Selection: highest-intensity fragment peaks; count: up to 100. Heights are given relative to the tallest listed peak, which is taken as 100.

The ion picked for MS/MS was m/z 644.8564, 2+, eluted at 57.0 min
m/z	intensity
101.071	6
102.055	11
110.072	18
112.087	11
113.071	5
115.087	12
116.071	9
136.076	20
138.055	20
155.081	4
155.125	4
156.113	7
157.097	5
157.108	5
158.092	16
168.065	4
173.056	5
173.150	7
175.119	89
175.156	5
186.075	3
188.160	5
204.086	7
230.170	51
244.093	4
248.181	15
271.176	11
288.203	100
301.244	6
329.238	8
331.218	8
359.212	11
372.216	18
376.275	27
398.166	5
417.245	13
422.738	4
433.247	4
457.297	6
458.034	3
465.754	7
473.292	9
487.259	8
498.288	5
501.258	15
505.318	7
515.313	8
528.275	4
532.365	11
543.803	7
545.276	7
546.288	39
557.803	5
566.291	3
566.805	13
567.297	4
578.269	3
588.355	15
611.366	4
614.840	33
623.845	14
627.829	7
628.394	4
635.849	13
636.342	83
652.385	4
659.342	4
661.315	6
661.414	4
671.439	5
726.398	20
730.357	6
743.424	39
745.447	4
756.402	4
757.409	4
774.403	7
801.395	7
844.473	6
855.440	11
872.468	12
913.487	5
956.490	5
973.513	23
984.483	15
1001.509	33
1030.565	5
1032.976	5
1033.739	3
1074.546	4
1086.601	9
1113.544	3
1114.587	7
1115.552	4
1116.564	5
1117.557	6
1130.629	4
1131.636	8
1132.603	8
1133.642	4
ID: (tmt)-ERLDEELR, almost certain, 99%
Formula: C51[13C]4H94N15[15N]O19
Share of listed intensity explained: 60%
Observed mass: 1287.698 Da
Ion assignments: [(102.055, "immonium E"), (112.087, "immonium R-NH3"), (157.108, "y1-H2O"), (158.092, "y1-NH3"), (175.119, "y1"), (230.170, "intact tag"), (271.176, "y2-NH3"), (288.203, "y2"), (331.218, "a1"), (359.212, "b1"), (372.216, "b4^2+"), (417.245, "y3"), (465.754, "y7^2+"), (498.288, "b2-NH3"), (501.258, "b6^2+"), (515.313, "b2"), (528.275, "y4-H2O"), (546.288, "y4"), (557.803, "b7^2+"), (611.366, "b3-NH3"), (628.394, "b3"), (635.849, "precursor-H2O^2+"), (636.342, "precursor-NH3^2+"), (661.315, "y5"), (726.398, "b4-NH3"), (743.424, "b4"), (774.403, "y6"), (844.473, "a5"), (855.440, "b5-NH3"), (872.468, "b5"), (973.513, "a6"), (984.483, "b6-NH3"), (1001.509, "b6"), (1086.601, "a7"), (1114.587, "b7")]

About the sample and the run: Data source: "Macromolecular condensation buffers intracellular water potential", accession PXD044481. Sample from Mus musculus. Experimental condition: material: primary lung fibroblasts; tmt channels: control, hypoosmotic, hyperosmotic, low temperature, high temperature (duplicates) mixed in one run. Proteins were digested with trypsin. Instrument: Q Exactive, HCD.